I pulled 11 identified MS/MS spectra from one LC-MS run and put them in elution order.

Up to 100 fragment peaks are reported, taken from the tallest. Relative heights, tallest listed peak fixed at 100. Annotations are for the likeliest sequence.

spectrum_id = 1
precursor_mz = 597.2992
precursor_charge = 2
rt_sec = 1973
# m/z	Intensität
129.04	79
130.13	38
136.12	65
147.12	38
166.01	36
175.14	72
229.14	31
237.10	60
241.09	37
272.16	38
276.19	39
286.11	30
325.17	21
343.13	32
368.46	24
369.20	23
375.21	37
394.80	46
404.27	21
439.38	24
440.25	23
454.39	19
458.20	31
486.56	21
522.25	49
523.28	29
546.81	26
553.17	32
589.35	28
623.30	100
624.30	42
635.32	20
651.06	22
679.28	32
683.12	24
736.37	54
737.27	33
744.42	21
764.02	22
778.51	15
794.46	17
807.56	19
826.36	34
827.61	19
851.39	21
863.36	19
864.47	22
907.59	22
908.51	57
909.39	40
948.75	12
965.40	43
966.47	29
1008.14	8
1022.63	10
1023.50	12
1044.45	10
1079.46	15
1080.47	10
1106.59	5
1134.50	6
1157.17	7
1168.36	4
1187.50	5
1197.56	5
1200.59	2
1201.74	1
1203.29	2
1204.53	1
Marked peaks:
ion	m/z
y1 +R	175.14
y2 +T	276.19
y3 +V	375.21
y4 +F	522.25
y5 +T	623.30
y6 +I	736.37
y6(2+)	369.20
y7 +D	851.39
y8 +G	908.51
y9 +G	965.40
y10 +G	1022.63
y11 +G	1079.46
b4	229.14
b5 +G	286.11
b6 +G	343.13
b7 +D	458.20
b6-18	325.17
b8-18	553.17
y5 M+1	624.30
y6 M+1	737.27
y8 M+1	909.39
y9 M+1	966.47
y11 M+1	1080.47
Interpretation: GGGGGGDITFVTR
Chance of being right: 0.99
Lower-ranked matches: none
Molecular formula: C50H80N16O18
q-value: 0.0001
Source protein: Myosin-9 (myh9.L, O93522)

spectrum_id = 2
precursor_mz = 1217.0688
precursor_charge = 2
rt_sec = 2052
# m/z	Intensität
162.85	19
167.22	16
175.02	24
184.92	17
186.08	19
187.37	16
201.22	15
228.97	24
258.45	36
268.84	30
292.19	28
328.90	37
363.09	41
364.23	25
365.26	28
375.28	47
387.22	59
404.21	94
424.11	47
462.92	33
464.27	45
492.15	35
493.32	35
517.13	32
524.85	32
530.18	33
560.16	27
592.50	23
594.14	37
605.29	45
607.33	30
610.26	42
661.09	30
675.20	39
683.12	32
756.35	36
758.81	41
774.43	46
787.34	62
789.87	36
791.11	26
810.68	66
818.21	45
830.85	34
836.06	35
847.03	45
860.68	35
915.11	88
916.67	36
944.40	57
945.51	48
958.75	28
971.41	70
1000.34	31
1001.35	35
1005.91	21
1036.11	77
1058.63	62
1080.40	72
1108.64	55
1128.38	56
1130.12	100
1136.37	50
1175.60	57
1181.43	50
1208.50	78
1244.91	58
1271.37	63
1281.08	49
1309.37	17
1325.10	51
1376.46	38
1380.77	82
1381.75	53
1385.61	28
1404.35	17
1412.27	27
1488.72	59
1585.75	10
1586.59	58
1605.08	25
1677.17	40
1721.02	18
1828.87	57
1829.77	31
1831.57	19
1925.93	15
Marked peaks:
ion	m/z
y6	787.34
y10	1175.60
y13 +LAE	1488.72
y16 +PDQ	1828.87
y16(2+)	915.11
y18(2+) +EI	1036.11
b2 +YQ	292.19
b3 +A	363.09
b4 +E	492.15
b5 +I	605.29
b9	1058.63
a4	464.27
y16 M+1	1829.77
Interpretation: YQAEIPDQLAEGESDNRNQQK
Chance of being right: 0.98
Lower-ranked matches: none
Molecular formula: C100H157N31O40
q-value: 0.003

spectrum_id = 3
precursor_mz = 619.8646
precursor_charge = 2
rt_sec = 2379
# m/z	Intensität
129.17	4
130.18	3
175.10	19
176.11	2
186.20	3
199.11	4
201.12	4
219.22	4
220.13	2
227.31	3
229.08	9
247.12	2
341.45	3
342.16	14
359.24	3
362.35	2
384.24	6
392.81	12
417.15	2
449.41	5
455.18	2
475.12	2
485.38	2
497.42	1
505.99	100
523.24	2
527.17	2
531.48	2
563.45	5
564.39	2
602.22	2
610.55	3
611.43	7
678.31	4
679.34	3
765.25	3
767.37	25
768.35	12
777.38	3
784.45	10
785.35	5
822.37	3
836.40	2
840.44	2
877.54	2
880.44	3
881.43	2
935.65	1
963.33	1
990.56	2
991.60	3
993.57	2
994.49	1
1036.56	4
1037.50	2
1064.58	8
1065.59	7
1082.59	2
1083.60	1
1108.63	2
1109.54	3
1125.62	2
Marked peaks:
ion	m/z
y1 +R	175.10
y6	784.45
y6(2+)	392.81
y7(2+) +I	449.41
y8(2+) +I	505.99
y9(2+) +D	563.45
b2 +ID	229.08
b3 +I	342.16
b4 +I	455.18
b7 +PNR	822.37
b9 +LE	1064.58
y6-17	767.37
y7-17	880.44
y9-17	1108.63
a2	201.12
a9	1036.56
y6-17 M+1	768.35
y6 M+1	785.35
y7-17 M+1	881.43
Interpretation: IDIIPNRLER
Chance of being right: 0.99
Lower-ranked matches: none
Molecular formula: C54H95N17O16
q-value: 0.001

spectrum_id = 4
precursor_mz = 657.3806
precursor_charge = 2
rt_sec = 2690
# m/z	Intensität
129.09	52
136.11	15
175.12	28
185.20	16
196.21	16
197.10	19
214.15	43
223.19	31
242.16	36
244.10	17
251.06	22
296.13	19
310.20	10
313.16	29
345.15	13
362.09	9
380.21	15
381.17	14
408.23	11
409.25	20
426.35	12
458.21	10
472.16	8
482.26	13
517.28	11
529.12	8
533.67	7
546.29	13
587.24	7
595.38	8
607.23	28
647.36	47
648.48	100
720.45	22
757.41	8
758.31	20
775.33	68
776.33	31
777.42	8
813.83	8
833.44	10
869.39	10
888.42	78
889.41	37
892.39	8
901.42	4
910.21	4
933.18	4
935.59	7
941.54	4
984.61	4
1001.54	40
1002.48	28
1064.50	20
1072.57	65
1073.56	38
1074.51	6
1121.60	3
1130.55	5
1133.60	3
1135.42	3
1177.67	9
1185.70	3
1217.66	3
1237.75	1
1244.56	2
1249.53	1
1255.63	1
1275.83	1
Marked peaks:
ion	m/z
y1 +R	175.12
y3 +AV	345.15
y5 +NS	546.29
y6 +T	647.36
y7 +Q	775.33
y8 +L	888.42
y9 +L	1001.54
y10 +A	1072.57
y11 +L	1185.70
b2 +QL	242.16
b3 +A	313.16
b4 +L	426.35
y5-17	529.12
y7-18	757.41
y7-17	758.31
y9-17	984.61
b3-17	296.13
b4-18	408.23
b4-17	409.25
b11-18	1121.60
a2	214.15
a9	941.54
parent-18(2+)	648.48
y7 M+1	776.33
y8 M+1	889.41
y9 M+1	1002.48
y10 M+1	1073.56
Interpretation: QLALLQTNSAVR
Chance of being right: 0.99
Lower-ranked matches: none
Molecular formula: C56H100N18O18
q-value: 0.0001
Source protein: Eukaryotic translation initiation factor 3 subunit I (eif3i, Q66J51)

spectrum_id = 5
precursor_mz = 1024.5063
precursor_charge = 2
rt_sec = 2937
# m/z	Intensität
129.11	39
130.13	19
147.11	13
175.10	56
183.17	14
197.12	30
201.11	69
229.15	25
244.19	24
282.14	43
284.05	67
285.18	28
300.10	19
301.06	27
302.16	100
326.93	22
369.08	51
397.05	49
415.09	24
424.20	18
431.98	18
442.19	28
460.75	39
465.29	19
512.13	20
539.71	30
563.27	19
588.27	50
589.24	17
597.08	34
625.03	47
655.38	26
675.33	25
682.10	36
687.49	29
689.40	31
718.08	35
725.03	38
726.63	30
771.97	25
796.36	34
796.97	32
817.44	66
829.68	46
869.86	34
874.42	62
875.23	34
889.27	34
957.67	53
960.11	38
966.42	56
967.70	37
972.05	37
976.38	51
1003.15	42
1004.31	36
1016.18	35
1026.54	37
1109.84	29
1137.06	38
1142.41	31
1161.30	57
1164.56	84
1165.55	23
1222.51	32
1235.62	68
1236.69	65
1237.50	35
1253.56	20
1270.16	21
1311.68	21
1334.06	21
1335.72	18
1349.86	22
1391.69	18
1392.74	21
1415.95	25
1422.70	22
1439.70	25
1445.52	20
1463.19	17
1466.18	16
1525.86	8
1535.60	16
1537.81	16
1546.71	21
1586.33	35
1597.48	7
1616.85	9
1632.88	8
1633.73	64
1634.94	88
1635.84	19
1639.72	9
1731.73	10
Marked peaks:
ion	m/z
y1 +K	147.11
y2 +P	244.19
y5 +TEN	588.27
y6 +T	689.40
y9 +SLS	976.38
y11 +ST	1164.56
y12 +A	1235.62
y16	1633.73
y16(2+)	817.44
y17(2+) +L	874.42
b2 +AE	201.11
b3 +T	302.16
b4 +L	415.09
b5 +P	512.13
y1-18	129.11
y16-17	1616.85
b2-18	183.17
b3-18	284.05
y5 M+1	589.24
y11 M+1	1165.55
y12 M+1	1236.69
Interpretation: AETLPDSVASTSLSTTENPK
Chance of being right: 0.99
Lower-ranked matches: none
Molecular formula: C85H142N22O36
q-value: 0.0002
Source protein: Golgin subfamily A member 5 (golga5.S, A0A1L8F0F9)

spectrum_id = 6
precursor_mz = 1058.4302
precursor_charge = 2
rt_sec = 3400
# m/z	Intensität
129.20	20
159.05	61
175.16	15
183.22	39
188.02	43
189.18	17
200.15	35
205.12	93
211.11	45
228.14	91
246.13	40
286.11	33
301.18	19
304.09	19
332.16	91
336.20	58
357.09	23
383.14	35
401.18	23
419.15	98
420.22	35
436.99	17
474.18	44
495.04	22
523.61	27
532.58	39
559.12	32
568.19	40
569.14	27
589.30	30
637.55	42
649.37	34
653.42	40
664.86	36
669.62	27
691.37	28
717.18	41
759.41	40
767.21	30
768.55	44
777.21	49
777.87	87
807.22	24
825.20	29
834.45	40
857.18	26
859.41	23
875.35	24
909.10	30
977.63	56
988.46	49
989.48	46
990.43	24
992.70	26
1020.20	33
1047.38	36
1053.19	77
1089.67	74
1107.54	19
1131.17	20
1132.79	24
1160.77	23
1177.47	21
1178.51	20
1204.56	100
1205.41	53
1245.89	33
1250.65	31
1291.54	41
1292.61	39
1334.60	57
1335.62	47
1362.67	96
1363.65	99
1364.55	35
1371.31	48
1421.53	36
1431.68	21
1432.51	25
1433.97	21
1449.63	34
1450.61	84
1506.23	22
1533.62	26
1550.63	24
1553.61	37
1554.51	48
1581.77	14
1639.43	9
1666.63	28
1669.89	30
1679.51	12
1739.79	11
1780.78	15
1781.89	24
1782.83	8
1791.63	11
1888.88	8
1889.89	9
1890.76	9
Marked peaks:
ion	m/z
y1 +W	205.12
y2 +M	336.20
y7	825.20
y15	1791.63
y16 +P	1888.88
b2 +LN	228.14
b8	988.46
b9 +T	1089.67
b10 +D	1204.56
b11 +S	1291.54
b12 +A	1362.67
b13 +S	1449.63
b14 +T	1550.63
b16 +DD	1780.78
b2-17	211.11
b13-18	1431.68
b14-17	1533.62
a2	200.15
immonium W	159.05
b10 M+1	1205.41
b11 M+1	1292.61
b12 M+1	1363.65
y16 M+1	1889.89
Interpretation: LNPYRNDDTDSASTDDMW
Chance of being right: 0.99
Lower-ranked matches: none
Molecular formula: C87H126N24O36S
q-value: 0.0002

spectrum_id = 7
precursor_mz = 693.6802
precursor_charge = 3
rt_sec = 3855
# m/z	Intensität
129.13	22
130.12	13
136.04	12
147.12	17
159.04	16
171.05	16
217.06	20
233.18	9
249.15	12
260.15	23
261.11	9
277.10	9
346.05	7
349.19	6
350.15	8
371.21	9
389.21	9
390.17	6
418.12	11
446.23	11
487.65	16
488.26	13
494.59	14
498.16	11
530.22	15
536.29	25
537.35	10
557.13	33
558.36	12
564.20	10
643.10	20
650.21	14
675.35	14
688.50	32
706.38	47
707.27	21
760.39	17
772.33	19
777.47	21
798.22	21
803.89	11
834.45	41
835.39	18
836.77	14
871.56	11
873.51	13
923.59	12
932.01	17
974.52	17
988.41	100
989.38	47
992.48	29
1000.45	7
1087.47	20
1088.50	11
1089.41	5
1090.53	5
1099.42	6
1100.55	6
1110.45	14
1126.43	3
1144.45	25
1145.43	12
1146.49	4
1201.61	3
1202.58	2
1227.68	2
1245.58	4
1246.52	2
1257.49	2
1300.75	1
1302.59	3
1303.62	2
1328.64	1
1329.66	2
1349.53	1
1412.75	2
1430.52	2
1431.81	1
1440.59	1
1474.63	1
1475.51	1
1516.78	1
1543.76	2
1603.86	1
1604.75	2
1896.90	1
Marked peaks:
ion	m/z
y1 +K	147.12
y2 +I	260.15
y3 +E	389.21
y4 +F	536.29
y6 +GL	706.38
y7 +A	777.47
y8 +G	834.45
y10 +GT	992.48
y17(2+)	932.01
b2 +TD	217.06
b3 +E	346.05
b7	873.51
b8 +D	988.41
b8(2+)	494.59
b9 +V	1087.47
b10 +G	1144.45
b11 +T	1245.58
b12 +G	1302.59
b14 +AG	1430.52
b15 +L	1543.76
b15(2+)	772.33
y1-18	129.13
y3-18	371.21
y7-17	760.39
y10-18	974.52
b10-18	1126.43
b16-18(2+)	836.77
y10-17(2+) or y10-18(2+)	488.26
b10-17(2+) or b10-18(2+)	564.20
y4 M+1	537.35
y6 M+1	707.27
y8 M+1	835.39
b8 M+1	989.38
b9 M+1	1088.50
b10 M+1	1145.43
b11 M+1	1246.52
b12 M+1	1303.62
Interpretation: TDELREEDVGTGAGLFEIK
Chance of being right: 0.99
Lower-ranked matches: none
Molecular formula: C89H143N23O34
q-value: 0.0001

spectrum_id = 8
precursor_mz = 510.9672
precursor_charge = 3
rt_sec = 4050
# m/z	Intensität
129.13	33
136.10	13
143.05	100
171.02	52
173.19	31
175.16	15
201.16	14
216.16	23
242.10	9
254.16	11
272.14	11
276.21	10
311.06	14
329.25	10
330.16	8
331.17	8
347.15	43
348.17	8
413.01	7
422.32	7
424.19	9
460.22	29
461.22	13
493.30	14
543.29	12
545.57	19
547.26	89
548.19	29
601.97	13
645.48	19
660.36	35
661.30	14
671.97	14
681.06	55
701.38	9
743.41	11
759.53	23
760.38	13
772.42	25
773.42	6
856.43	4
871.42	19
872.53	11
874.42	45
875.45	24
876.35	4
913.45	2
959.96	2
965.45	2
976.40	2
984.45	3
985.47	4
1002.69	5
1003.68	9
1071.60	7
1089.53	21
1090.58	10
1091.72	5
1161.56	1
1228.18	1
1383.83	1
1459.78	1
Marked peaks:
ion	m/z
y1 +R	175.16
y2 +T	276.21
y3 +A	347.15
y4 +L	460.22
y5 +S	547.26
y6 +L	660.36
y7 +V	759.53
y8 +D	874.42
y9 +K	1002.69
y10 +S	1089.53
y10(2+)	545.57
y11(2+) +I	601.97
y12(2+) +S	645.48
y13(2+) +A	681.06
b2 +GL	171.02
b3 +A	242.10
b8	772.42
b9 +V	871.42
b10 +L	984.45
y8-18	856.43
y9-17	985.47
y13-18(2+)	671.97
b4-18	311.06
b5-18	424.19
a2	143.05
b7(2+) or b4	329.25
y5 M+1	548.19
y6 M+1	661.30
y7 M+1	760.38
b8 M+1	773.42
b9 M+1	872.53
y8 M+1	875.45
y10 M+1	1090.58
Interpretation: GLASISKDVLSLATR
Chance of being right: 0.99
Lower-ranked matches: none
Molecular formula: C66H119N19O22
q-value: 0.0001

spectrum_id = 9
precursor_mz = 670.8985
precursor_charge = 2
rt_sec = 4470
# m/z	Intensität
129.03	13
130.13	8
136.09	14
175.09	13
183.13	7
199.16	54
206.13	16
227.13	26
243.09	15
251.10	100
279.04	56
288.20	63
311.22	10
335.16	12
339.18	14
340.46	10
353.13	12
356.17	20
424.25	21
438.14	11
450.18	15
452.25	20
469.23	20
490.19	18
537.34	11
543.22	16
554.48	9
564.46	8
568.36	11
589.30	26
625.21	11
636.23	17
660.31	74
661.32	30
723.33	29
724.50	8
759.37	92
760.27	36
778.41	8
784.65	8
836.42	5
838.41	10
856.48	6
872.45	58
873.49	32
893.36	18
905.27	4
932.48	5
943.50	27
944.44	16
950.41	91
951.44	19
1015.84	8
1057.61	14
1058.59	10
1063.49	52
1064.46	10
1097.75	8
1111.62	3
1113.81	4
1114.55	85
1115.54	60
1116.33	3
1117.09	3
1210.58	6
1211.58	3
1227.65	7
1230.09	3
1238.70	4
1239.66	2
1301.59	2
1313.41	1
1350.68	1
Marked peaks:
ion	m/z
y1 +R	175.09
y2 +L	288.20
y4 +SD	490.19
y5 +V	589.30
y6 +A	660.31
y7 +V	759.37
y8 +L	872.45
y9 +A	943.50
y10 +N	1057.61
y11 +G	1114.55
y12 +L	1227.65
b2 +LL	227.13
b5 +GNA	469.23
y12-17	1210.58
b5-17	452.25
a2	199.16
y6 M+1	661.32
y7 M+1	760.27
y8 M+1	873.49
y9 M+1	944.44
y10 M+1	1058.59
y11 M+1	1115.54
y12-17 M+1	1211.58
Interpretation: LLGNALVAVSDLR
Chance of being right: 0.99
Lower-ranked matches: none
Molecular formula: C59H105N17O18
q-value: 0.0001

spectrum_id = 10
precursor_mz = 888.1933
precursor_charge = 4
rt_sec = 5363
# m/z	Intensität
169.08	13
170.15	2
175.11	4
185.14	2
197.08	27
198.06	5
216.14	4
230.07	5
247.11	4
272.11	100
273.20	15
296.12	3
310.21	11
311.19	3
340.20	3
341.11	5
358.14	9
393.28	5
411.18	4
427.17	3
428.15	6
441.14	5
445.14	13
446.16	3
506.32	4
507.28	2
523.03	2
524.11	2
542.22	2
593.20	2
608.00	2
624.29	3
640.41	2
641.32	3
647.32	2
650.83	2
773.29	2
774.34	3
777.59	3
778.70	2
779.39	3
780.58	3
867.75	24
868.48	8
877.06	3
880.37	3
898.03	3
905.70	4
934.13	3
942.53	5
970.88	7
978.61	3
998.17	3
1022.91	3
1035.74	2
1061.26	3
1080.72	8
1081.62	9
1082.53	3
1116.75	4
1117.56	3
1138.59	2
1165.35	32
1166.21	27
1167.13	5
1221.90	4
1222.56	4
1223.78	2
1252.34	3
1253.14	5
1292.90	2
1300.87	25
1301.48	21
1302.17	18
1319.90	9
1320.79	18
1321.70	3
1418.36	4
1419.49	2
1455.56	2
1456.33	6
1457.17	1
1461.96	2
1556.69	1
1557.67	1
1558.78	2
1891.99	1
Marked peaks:
ion	m/z
y1 +R	175.11
y2 +P	272.11
y5 +PYD	647.32
y18(2+)	1080.72
y21(2+) +PMD	1252.34
y22(2+) +P	1300.87
y22(3+)	867.75
b2 +DN	230.07
b3 +Q	358.14
b4 +S	445.14
b5 +P	542.22
b6 +V	641.32
b23(2+)	1302.17
b3-18	340.20
b3-17	341.11
b4-18	427.17
b4-17	428.15
b6-17	624.29
b4 M+1	446.16
Interpretation: DNQSPVPVIPPMDPVDRQIEFMPTKAPYDPR
Chance of being right: 0.90
Lower-ranked matches: none
Molecular formula: C158H245N41O48S2
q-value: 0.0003
Source protein: acetyl-CoA carboxylase (LOC108715603, A0A1L8HZX3)

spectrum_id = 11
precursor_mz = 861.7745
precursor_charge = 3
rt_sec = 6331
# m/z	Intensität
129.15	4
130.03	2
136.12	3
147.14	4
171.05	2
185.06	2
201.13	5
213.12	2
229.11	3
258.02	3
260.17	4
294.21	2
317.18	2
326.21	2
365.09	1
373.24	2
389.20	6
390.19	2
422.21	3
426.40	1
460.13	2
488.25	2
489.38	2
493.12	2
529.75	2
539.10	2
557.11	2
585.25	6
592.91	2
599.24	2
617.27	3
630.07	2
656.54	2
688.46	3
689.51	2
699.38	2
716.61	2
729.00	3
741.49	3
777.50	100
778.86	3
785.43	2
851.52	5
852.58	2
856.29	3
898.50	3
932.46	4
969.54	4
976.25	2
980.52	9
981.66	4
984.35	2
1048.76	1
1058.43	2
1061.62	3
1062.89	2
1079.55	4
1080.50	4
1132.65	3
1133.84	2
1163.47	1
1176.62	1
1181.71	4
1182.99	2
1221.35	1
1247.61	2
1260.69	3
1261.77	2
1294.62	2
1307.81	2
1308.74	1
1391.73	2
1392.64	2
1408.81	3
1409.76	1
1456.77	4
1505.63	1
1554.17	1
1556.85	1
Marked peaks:
ion	m/z
y1 +K	147.14
y3 +IE	389.20
y6 +SIV	688.46
y7 +Y	851.52
y8 +E	980.52
y9 +V	1079.55
y12 +TDL	1408.81
b4	373.24
b5 +S	460.13
b8 +PPS	741.49
y9-18	1061.62
b11-18	1058.43
immonium Y	136.12
y3 M+1	390.19
y6 M+1	689.51
y7 M+1	852.58
y8 M+1	981.66
y12 M+1	1409.76
Interpretation: VGESSPPSAYTVTDLVEYSIVIEK
Chance of being right: 0.99
Lower-ranked matches: none
Molecular formula: C116H183N25O41
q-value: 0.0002

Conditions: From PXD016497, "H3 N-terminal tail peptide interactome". Sample: Xenopus laevis. Conditions of this sample: material: egg extract; extract: biotinylated H3.3 N-terminal tail peptide pull-down, streptavidin beads. Enzyme used for proteolysis: trypsin. Which instrument and fragmentation? Orbitrap Fusion and HCD. MS2 resolution: low (0.5 m/z tolerance).